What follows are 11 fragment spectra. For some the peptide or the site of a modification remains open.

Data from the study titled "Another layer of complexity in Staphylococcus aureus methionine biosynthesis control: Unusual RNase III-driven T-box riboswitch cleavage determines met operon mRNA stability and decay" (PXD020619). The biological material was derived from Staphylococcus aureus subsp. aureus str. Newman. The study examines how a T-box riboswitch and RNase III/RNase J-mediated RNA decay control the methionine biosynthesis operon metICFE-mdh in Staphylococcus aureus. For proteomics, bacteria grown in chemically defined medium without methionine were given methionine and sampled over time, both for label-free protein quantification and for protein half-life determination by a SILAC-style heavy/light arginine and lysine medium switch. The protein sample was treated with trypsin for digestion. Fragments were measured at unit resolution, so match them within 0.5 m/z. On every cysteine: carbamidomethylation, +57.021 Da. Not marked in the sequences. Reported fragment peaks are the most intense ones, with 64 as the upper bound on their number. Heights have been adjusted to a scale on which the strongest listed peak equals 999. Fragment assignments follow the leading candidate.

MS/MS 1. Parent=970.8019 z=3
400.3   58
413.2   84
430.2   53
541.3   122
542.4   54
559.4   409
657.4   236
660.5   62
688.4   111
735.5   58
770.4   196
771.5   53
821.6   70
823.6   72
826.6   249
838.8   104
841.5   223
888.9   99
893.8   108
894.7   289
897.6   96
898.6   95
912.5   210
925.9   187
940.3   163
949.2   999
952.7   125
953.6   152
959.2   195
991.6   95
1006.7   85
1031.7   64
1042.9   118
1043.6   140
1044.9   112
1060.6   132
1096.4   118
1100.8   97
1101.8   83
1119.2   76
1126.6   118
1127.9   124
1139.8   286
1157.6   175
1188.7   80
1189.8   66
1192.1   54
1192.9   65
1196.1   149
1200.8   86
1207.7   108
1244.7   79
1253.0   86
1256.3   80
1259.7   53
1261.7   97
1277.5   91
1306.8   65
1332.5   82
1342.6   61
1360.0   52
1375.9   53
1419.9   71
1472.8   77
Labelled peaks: y3 +MNK[+8.0142] (400.3) | y6 +SAV (657.4) | y7 +I (770.4) | y8 +A (841.5) | y9 +A (912.5) | y10 +M (1043.6) | y11 +N (1157.6) | y19++ (1042.9) | b8 (826.6) | b9 +A (897.6) | b10 +Y (1060.6) | b11 +Q (1188.7) | b21++ (1127.9) | b24++ +SAV (1256.3) | y8-H2O (823.6) | y7 iso1 (771.5) | b11 iso1 (1189.8)
Possible sequences:
* FK[+8.0142]GTEAAIAYQSGFNCNMAAISAVMNK[+8.0142] - very likely

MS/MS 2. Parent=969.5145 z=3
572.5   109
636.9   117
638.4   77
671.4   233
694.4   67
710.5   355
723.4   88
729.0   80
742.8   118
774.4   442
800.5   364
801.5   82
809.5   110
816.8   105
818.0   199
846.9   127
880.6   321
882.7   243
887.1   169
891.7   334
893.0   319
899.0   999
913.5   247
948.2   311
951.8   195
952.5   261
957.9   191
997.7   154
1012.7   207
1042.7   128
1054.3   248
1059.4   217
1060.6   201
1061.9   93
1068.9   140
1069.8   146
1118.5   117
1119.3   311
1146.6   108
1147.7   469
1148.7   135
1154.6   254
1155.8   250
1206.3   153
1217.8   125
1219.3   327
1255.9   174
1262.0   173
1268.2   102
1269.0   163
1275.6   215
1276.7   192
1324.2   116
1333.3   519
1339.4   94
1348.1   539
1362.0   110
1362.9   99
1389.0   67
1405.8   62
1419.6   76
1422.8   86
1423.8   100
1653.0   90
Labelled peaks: y6 (671.4) | y7 +E (800.5) | y8 +L (913.5) | y9 +F (1060.6) | y10 +S (1147.7) | y11 +Q (1275.6) | y11++ (638.4) | y12 +F (1422.8) | y14 +TE (1653.0) | y23++ (1348.1) | y23+++ (899.0) | b9 (1042.7) | b13++ (742.8) | b14++ +F (816.8) | b15++ +Q (880.6) | b17++ +SF (997.7) | b18++ +L (1054.3) | b19++ +E (1118.5) | b22++ +NTA (1262.0) | b24++ +TV (1362.0) | y12-NH3 (1405.8) | y14-H2O++ or b21+++ (818.0) | y7 iso1 (801.5) | y10 iso1 (1148.7) | y11 iso1 (1276.7)
Possible sequences:
* IVPK[+8.0142]DER[+10.0083]DALVTEFQSFLENTATVR[+10.0083] - toss-up
* LVPK[+8.0142]DER[+10.0083]DALVTEFQSFLENTATVR[+10.0083] - toss-up

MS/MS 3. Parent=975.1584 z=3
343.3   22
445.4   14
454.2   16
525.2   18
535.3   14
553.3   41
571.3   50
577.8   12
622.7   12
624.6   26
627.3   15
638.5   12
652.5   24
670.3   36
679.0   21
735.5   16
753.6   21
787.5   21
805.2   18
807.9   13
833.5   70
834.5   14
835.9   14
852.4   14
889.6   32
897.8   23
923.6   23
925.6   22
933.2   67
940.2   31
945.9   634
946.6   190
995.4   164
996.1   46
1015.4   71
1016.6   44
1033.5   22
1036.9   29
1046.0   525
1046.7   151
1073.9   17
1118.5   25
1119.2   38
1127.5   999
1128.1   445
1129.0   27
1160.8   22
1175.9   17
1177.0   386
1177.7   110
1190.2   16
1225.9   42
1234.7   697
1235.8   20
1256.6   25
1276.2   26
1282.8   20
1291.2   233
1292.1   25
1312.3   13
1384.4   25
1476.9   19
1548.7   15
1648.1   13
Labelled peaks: y16++ (945.9) | y17++ +V (995.4) | y18++ +T (1046.0) | y19++ +Y (1127.5) | y20++ +V (1177.0) | y21++ +D (1234.7) | y24++ +GEL (1384.4) | b6 (571.3) | b7 +V (670.3) | b8 +Y (833.5) | b10 +TV (1033.5) | b6-H2O (553.3) | b10-H2O (1015.4) | b21-H2O++ (1160.8) | y22++ or b23++ (1291.2) | b8 iso1 (834.5) | b10-H2O iso1 (1016.6)
Possible sequences:
* VGGELDVYTVPELEEVLTPMR[+10.0083]QDGTR[+10.0083] - very likely

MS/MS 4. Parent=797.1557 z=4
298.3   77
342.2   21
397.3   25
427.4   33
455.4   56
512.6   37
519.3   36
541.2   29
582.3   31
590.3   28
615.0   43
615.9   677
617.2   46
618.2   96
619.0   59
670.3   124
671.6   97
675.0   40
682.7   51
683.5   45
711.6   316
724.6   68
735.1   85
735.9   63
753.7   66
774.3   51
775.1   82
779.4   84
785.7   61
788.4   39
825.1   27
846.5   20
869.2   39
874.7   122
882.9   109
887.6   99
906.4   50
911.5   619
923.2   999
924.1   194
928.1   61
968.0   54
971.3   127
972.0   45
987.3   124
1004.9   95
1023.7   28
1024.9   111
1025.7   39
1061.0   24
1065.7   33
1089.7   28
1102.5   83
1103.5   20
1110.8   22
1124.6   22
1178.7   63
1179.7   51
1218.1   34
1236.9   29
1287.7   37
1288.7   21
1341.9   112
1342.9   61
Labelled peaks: y2 +IR[+10.0083] (298.3) | y15++ (711.6) | y17++ +YY (874.7) | y18++ +P (923.2) | y18+++ (615.9) | y19++ +Y (1004.9) | y19+++ (670.3) | y22+++ +VDI (779.4) | y27+++ (987.3) | b3 +INN (342.2) | b4 +I (455.4) | b9 (1065.7) | b10 +I (1178.7) | b11 +Y (1341.9) | b11++ (671.6) | b23++ (1287.7) | b14++ or b24+++ (882.9) | b15++ or y25+++ (911.5) | b10 iso1 (1179.7) | b11 iso1 (1342.9)
Possible sequences:
* INNIPYK[+8.0142]VDIYPYYGSDASAALHAGADIR[+10.0083] - near certain

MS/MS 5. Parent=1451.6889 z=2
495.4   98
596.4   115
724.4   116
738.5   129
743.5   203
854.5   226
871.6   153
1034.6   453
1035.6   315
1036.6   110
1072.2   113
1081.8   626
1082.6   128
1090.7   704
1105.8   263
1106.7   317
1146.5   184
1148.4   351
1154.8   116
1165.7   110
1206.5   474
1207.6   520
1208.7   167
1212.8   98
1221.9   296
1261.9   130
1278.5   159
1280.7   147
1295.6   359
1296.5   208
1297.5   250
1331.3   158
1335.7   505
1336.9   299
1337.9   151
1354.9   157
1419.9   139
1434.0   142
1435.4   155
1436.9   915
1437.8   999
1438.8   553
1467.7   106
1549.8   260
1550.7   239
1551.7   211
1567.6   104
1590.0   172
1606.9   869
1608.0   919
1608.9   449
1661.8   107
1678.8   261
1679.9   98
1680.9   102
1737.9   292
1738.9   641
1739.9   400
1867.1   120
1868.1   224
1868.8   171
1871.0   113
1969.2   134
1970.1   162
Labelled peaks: y5 (495.4) | y6 +T (596.4) | y7 +F (743.5) | y8 +Q (871.6) | y9 +Y (1034.6) | y10 +A (1105.8) | y11 +T (1206.5) | y12 +E (1335.7) | y13 +T (1436.9) | y14 +L (1549.8) | y15 +G (1606.9) | y16 +M (1737.9) | y17 +E (1867.1) | b6 (724.4) | b10 (1165.7) | b14 (1567.6) | b17 +ETA (1868.8) | y8-NH3 (854.5) | b10-NH3 (1148.4) | b11-H2O (1278.5) | b15-H2O (1678.8) | y9 iso1 (1035.6) | y12 iso1 (1336.9) | y13 iso1 (1437.8) | y15 iso1 (1608.0) | b15-H2O iso1 (1679.9)
Possible sequences:
* ENAFFDPNTEMGLTETAYQFTAGVLK[+8.0142] - near certain

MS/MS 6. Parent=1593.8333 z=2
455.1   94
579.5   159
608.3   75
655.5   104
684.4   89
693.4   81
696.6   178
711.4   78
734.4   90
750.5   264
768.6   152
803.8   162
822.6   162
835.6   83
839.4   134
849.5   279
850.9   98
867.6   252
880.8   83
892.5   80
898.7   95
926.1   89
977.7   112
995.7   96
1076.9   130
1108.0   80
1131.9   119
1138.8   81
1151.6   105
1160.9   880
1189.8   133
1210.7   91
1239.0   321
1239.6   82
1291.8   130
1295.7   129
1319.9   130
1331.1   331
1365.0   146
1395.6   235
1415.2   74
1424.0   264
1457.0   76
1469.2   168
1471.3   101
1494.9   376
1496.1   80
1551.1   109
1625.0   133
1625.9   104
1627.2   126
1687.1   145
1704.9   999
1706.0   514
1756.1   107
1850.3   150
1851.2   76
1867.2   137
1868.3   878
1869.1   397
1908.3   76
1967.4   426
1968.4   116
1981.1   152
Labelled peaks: y6 (696.6) | y8 +AI (880.8) | y9 +D (995.7) | y10 +K[+8.0142] (1131.9) | y12 +YE (1424.0) | y13 +A (1494.9) | y15 +PI (1704.9) | y16 +Y (1868.3) | y17 +V (1967.4) | y19++ +GQ (1076.9) | y21++ +PA (1160.9) | y23++ +GV (1239.0) | y24++ +L (1295.7) | y25++ +A (1331.1) | y26++ +E (1395.6) | y27++ +F (1469.2) | b6 (711.4) | b7 +G (768.6) | b8 +V (867.6) | b13 (1319.9) | b22++ (1189.8) | y9-H2O (977.7) | y15-H2O (1687.1) | b6-H2O (693.4) | b7-H2O (750.5) | b8-H2O (849.5) | a13 (1291.8) | y13 iso1 (1496.1) | y15 iso1 (1706.0) | y16 iso1 (1869.1) | y17 iso1 (1968.4)
Possible sequences:
* SYFEALGVPAGQVYPIAYEK[+8.0142]DAIELIADK[+8.0142] - near certain

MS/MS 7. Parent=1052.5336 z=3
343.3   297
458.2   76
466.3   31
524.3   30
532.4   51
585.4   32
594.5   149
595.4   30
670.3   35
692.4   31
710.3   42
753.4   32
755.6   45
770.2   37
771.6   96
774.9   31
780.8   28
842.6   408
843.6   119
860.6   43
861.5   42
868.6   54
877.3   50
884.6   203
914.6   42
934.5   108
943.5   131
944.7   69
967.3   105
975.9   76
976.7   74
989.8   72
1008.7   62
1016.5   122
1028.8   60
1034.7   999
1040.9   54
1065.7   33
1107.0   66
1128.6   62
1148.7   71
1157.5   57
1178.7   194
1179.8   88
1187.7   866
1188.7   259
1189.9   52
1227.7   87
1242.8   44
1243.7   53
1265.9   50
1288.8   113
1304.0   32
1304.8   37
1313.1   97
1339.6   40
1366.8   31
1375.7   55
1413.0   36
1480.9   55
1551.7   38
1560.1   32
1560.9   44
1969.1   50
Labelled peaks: y4 (532.4) | y7 +PNV (842.6) | y8 +T (943.5) | y10 +PF (1187.7) | y10++ (594.5) | y11 +T (1288.8) | y12 +S (1375.7) | y18++ (989.8) | y24++ (1366.8) | b8 (1065.7) | b9 +I (1178.7) | b12 +SSQ (1480.9) | b16++ (934.5) | b17 +T (1969.1) | b20++ +PFT (1157.5) | b23++ +PNV (1313.1) | b25++ +SL (1413.0) | y22-H2O++ (1243.7) | b7-H2O (884.6) | b20-H2O++ (1148.7) | y7 iso1 (843.6) | y8 iso1 (944.7) | b9 iso1 (1179.8) | y10 iso1 (1188.7)
Possible sequences:
* FYLDLNK[+8.0142]YISSQADNSTPFTPNVSLFR[+10.0083] - near certain

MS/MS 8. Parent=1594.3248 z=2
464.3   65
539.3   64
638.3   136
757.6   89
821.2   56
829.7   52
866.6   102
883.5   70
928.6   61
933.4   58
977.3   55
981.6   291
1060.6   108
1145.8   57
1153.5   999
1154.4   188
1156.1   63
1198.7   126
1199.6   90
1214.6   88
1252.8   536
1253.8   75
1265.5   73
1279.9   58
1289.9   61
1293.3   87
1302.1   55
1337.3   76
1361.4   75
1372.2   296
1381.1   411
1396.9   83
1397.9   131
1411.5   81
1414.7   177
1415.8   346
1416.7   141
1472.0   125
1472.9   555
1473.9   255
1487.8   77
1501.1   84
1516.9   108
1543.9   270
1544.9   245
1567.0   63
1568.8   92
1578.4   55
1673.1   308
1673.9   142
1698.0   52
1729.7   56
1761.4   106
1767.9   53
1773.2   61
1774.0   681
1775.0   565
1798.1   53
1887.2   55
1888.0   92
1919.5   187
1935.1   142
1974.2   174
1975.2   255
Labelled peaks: y5 (638.3) | y7 +VE (866.6) | y8 +D (981.6) | y10 +GD (1153.5) | y11 +V (1252.8) | y12 +Y (1415.8) | y13 +G (1472.9) | y14 +A (1543.9) | y15 +E (1673.1) | y16 +T (1774.0) | y17 +L (1887.2) | y18 +S (1974.2) | y26++ (1381.1) | b12 (1214.6) | b14 +SL (1414.7) | b18 (1773.2) | b14-H2O (1396.9) | b17-H2O (1698.0) | b14-NH3 or y12-H2O (1397.9) | y10 iso1 (1154.4) | y11 iso1 (1253.8) | y12 iso1 (1416.7) | y13 iso1 (1473.9) | y14 iso1 (1544.9) | y15 iso1 (1673.9) | y16 iso1 (1775.0) | y18 iso1 (1975.2)
Possible sequences:
* TLNVPFAIADATSLTEAGYVGDDVENILLR[+10.0083] - very likely

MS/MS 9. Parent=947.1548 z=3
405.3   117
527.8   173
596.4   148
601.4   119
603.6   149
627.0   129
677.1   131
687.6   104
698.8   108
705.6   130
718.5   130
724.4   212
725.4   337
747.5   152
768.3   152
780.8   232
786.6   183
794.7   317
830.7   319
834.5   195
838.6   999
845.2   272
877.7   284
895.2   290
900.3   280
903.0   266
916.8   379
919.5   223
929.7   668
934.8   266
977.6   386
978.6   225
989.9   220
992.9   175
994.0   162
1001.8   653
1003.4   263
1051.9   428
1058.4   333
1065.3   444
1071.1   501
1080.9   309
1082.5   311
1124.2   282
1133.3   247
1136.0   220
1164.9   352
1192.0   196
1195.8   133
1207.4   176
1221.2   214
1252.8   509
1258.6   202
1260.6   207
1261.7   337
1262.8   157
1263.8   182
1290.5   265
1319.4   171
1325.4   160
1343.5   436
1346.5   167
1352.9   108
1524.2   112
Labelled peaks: y4 (596.4) | y5 +E (725.4) | y6 +L (838.6) | y9 +LNV (1164.9) | y10 +V (1263.8) | y13++ +PVQ (794.7) | y14++ +T (845.2) | y17++ +TSQ (1003.4) | b12 (1252.8) | b12++ (627.0) | b17++ (895.2) | b19++ +NV (1001.8) | b20++ +L (1058.4) | b23++ +EDY (1261.7) | b24++ +Y (1343.5) | y23-H2O++ (1319.4)
Possible sequences:
* LAYLDSTATSQTPVQVLNVLEDYYK[+8.0142] - very likely

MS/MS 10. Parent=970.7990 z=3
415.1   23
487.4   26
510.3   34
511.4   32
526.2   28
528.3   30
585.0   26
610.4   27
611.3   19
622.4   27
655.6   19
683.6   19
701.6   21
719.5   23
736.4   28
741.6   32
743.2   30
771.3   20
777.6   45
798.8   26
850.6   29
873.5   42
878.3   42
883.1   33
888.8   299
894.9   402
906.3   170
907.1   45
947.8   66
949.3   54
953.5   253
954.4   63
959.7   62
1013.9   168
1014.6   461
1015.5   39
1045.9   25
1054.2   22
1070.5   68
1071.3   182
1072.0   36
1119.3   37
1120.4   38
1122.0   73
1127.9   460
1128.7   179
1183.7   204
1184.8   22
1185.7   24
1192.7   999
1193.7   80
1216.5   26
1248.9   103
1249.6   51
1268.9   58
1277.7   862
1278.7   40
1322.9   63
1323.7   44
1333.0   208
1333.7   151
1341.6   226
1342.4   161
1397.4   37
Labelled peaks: y4 (487.4) | y16++ (906.3) | y18++ +TD (1013.9) | y19++ +L (1070.5) | y20++ +N (1127.9) | y22++ +IE (1248.9) | y24+++ +QG (894.9) | b4 (415.1) | b7 +IEN (771.3) | b20++ (1072.0) | b5-H2O (510.3) | b12-NH3 or y24++ (1341.6)
Possible sequences:
* TQQGIENLTDEEAAEIIATDR[+10.0083]DSSQR[+10.0083] - very likely

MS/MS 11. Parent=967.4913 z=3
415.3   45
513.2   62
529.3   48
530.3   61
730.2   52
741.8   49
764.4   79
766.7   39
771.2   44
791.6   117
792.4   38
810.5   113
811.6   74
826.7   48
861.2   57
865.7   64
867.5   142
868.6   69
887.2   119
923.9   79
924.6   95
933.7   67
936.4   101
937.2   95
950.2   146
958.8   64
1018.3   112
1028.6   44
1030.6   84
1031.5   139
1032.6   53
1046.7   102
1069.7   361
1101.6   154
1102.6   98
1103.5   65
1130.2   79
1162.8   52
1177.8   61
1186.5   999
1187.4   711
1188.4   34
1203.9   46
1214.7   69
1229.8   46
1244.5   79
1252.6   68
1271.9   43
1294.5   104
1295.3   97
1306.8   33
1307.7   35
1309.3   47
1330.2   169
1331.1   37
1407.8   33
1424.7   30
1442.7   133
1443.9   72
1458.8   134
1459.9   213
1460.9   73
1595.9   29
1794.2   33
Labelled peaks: y4 (529.3) | y7 +PAI (810.5) | y8 +G (867.5) | y9 +Y (1030.6) | y10 +A (1101.6) | y11 +L (1214.7) | y13 +PF (1458.8) | y24++ (1294.5) | y25+++ +A (887.2) | b4 (415.3) | b5 +D (530.3) | b7 +PH (764.4) | b13 (1306.8) | b14 +K[+8.0142] (1442.7) | b18++ (936.4) | b22++ (1130.2) | b5-NH3 (513.2) | b14-H2O (1424.7) | b23++ or y22++ (1186.5) | y7 iso1 (811.6) | y8 iso1 (868.6) | y10 iso1 (1102.6)
Possible sequences:
* NQATDPHPTGSSLK[+8.0142]PFLAYGPAIENMK[+8.0142] - near certain